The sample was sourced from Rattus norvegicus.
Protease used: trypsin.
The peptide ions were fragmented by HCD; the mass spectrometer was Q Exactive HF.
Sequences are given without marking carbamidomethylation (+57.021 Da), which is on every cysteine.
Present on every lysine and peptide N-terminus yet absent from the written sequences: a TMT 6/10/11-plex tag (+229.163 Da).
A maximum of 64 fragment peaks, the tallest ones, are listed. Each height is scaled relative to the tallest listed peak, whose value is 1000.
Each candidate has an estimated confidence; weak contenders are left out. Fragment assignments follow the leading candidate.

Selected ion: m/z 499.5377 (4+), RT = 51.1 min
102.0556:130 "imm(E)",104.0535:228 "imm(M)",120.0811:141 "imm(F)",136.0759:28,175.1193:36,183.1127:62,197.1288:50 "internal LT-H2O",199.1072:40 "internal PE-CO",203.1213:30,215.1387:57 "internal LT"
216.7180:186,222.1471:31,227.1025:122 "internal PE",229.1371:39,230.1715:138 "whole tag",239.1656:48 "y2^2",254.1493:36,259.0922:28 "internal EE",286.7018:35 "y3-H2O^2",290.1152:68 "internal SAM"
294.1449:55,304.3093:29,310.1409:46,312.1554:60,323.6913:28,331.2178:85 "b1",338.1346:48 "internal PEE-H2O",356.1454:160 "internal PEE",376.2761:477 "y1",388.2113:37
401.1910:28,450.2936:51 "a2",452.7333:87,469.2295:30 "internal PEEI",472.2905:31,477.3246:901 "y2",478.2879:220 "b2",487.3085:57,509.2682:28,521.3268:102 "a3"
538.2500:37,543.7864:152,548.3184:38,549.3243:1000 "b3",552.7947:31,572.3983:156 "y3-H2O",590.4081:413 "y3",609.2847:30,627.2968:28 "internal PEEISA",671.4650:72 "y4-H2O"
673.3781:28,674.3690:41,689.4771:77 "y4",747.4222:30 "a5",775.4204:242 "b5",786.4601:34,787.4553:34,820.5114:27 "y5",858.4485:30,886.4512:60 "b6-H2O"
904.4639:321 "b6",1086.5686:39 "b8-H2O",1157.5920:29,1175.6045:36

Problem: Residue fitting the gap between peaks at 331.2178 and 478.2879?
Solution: A gap of 147.0701 fits phenylalanine (F), residue mass 147.0684.

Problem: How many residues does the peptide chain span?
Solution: The peptide has 14 residues.

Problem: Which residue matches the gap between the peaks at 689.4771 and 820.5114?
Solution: A residue mass of 131.0405, that of methionine (M), matches the observed gap of 131.0343.

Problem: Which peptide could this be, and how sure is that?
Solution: TFAPEEISAMVLTK (confidence 0.99)